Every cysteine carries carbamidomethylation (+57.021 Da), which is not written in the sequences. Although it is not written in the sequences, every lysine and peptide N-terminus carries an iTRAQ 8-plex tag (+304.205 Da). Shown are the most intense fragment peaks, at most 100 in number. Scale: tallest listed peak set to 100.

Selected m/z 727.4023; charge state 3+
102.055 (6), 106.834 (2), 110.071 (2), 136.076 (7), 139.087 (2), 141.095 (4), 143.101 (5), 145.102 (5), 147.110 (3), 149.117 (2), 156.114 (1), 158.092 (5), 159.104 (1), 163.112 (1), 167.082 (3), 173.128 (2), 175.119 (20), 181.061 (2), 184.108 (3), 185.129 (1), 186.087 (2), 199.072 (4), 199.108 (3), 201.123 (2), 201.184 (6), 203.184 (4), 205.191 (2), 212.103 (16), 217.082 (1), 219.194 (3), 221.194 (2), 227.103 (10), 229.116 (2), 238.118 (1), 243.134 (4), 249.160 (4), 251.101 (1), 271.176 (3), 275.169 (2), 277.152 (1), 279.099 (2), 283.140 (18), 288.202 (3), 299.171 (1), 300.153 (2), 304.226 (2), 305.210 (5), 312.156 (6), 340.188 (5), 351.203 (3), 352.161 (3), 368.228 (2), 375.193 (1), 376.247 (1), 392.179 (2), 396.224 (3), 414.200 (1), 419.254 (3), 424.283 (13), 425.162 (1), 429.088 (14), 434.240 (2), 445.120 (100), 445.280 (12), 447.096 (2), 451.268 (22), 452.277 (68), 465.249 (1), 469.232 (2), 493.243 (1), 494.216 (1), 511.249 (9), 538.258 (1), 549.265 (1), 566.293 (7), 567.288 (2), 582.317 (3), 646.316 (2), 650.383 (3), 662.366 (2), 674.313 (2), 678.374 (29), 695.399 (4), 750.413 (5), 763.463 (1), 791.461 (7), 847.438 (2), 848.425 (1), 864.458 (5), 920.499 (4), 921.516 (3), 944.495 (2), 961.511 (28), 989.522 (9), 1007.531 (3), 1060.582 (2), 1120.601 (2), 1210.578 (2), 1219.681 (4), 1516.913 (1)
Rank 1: FPELESLVPNALDYIR [very strong, 99%]
Calculated monoisotopic mass: 2179.1832 Da
Precursor mass error: +0.9 ppm
Intensity explained: 63%
Protein: U4/U6 small nuclear ribonucleoprotein Prp31 (Prpf31, A6KS26)
Neutral mass: 2179.185 Da
Peak labels: 175.119 = y(1)+, 288.202 = y(2)+, 451.268 = y(3)+, 566.293 = y(4)+, 340.188 = y(5)++, 750.413 = y(6)+, 864.458 = y(7)+, 961.511 = y(8)+, 1060.582 = y(9)+, 452.277 = b(1)+, 678.374 = b(3)+, 791.461 = b(4)+, 920.499 = b(5)+, 1007.531 = b(6)+, 1120.601 = b(7)+, 1219.681 = b(8)+, 158.092 = y(1)-NH3+, 271.176 = y(2)-NH3+, 434.240 = y(3)-NH3+, 549.265 = y(4)-NH3+, 847.438 = y(7)-NH3+, 944.495 = y(8)-NH3+, 989.522 = b(6)-H2O+, 424.283 = a(1)+, 650.383 = a(3)+, 763.463 = a(4)+, 173.128 = SL-CO internal, 184.108 = PN-CO internal, 185.129 = AL internal, 186.087 = NA internal, 199.072 = ES-H2O internal, 199.108 = PE-CO internal, 201.123 = SL internal, 212.103 = PN internal, 217.082 = ES internal, 227.103 = PE internal, 229.116 = LD internal, 243.134 = EL internal, 249.160 = YI-CO internal, 251.101 = DY-CO internal, 277.152 = YI internal, 279.099 = DY internal, 283.140 = PNA internal, 299.171 = NAL internal, 300.153 = ALD internal, 392.179 = LDY internal, 396.224 = PNAL internal, 414.200 = NALD internal, 469.232 = PELE internal, 511.249 = PNALD internal, 674.313 = PNALDY internal, 102.055 = immonium E, 136.076 = immonium Y, 305.210 = whole tag, 567.288 = y(4)+ isotope, 921.516 = b(5)+ isotope

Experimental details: The sample is from Rattus rattus. The sample: material: INS-1E insulinoma cells; strain: INS-1E. The protease here was trypsin. The peptide ions were fragmented by HCD; the mass spectrometer was LTQ Orbitrap Velos.